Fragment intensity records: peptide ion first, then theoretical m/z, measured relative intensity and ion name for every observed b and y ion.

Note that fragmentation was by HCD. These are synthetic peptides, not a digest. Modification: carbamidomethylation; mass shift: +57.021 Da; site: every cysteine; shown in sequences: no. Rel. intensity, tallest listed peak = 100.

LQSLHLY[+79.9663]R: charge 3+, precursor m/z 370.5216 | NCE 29
175.12 13 y1
242.15 5 b2
329.18 4 b3
334.65 100 y4(2+)
391.19 9 y5(2+)
418.15 36 y2
434.71 13 y6(2+)
531.23 91 y3
668.29 45 y4
781.38 9 y5
868.41 4 y6

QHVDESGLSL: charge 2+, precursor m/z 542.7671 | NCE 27
110.07 2 immonium H
132.10 34 y1
219.13 100 y2
266.12 4 b2
332.22 2 y3
365.19 6 b3
377.16 2 b7(2+)
433.70 7 b8(2+)
477.22 7 b9(2+)
609.26 5 b5
696.29 6 b6
753.32 55 b7
866.40 75 b8
953.43 19 b9

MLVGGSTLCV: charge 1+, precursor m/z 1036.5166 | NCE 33
245.13 80 b2
278.12 100 y2
344.20 21 b3
391.20 16 y3
401.22 10 b4
458.24 19 b5
492.25 3 y4
545.28 6 b6
636.30 1 y6
646.32 11 b7
693.32 4 y7
759.41 5 b8
792.39 5 y8
919.44 1 b9

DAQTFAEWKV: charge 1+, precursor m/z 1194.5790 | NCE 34
187.07 24 b2
246.18 66 y2
315.13 58 b3
416.18 100 b4
432.26 67 y3
561.30 29 y4
563.25 31 b5
632.34 34 y5
634.28 63 b6
763.33 42 b7
779.41 19 y6
880.46 11 y7
949.41 18 b8
1079.55 4 y9

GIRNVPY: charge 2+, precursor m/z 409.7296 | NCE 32
171.11 3 b2
182.08 3 y1
270.67 3 b5(2+)
279.13 100 y2
319.19 4 b6(2+)
327.21 17 b3
441.26 81 b4
540.33 82 b5
648.35 7 y5

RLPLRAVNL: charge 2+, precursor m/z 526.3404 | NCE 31
132.10 10 y1
246.14 23 y2
270.19 20 b2
318.72 20 b5(2+)
354.24 10 b6(2+)
391.75 12 y7(2+)
403.77 15 b7(2+)
460.79 28 b8(2+)
480.33 9 b4
782.49 100 y7
895.57 56 y8